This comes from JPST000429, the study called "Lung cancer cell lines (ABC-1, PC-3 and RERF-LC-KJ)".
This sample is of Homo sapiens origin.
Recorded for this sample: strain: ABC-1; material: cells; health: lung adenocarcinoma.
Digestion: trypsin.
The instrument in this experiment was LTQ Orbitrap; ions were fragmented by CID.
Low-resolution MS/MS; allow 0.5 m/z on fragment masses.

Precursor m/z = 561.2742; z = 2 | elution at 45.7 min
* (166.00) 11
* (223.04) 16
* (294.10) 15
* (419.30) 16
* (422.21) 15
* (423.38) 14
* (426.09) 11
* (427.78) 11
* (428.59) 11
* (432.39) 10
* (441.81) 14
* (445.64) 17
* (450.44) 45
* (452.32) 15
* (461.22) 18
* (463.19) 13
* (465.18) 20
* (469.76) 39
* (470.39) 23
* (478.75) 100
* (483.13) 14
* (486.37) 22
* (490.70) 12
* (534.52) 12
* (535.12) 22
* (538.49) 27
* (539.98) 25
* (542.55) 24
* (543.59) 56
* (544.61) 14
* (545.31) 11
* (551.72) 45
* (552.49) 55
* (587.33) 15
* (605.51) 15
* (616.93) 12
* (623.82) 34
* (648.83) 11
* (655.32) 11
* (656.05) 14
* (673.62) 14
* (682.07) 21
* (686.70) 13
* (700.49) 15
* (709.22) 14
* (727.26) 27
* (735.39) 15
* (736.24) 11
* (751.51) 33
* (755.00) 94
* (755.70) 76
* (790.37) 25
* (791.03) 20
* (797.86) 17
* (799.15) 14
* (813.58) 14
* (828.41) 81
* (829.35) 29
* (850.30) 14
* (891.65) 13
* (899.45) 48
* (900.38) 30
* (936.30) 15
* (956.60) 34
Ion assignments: y1 +F = 166.00, y2 +G = 223.04, y3 +A = 294.10, y4 +Q = 422.21, y5 +L = 535.12, y8 +YHT = 936.30, b4 = 486.37, b5 +T = 587.33, b6 +L = 700.49, b7 +Q = 828.41, b8 +A = 899.45, b8++ = 450.44, b9 +G = 956.60, b9++ = 478.75, prec-H2O++ = 552.49, b7 isotope = 829.35, b8 isotope = 900.38
Match: GQYHTLQAGF
Certainty: very strong, 99%
Share of listed intensity explained: 36%
Termini: one end was not made by the enzyme